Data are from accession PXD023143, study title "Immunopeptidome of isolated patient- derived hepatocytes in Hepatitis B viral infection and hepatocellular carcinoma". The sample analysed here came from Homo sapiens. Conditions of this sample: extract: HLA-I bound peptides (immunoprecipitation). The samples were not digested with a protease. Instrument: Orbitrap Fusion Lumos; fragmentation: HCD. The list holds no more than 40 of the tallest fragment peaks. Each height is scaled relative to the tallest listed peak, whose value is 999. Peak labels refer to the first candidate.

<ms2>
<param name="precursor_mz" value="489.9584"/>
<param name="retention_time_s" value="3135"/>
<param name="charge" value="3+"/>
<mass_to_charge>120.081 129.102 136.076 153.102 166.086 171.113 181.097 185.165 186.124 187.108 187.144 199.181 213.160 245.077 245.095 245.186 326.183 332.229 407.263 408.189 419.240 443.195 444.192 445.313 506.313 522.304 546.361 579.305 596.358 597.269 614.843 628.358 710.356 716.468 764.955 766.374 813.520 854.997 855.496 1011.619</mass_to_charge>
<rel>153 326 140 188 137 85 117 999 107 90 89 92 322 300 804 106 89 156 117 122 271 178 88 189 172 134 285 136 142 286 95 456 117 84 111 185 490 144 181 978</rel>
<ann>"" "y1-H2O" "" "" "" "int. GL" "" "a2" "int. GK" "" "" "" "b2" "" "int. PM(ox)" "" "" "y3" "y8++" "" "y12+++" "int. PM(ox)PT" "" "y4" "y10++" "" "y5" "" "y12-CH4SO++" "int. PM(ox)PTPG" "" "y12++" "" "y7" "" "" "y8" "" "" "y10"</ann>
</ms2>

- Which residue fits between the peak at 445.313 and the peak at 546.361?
  The difference is 101.048, which corresponds to threonine (T), residue mass 101.048.

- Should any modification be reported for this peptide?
  Yes. To report: oxidation on M4.

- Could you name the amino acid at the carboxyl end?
  K (lysine).

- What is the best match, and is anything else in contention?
  LVPM(ox)PTPGLTLGKK - firm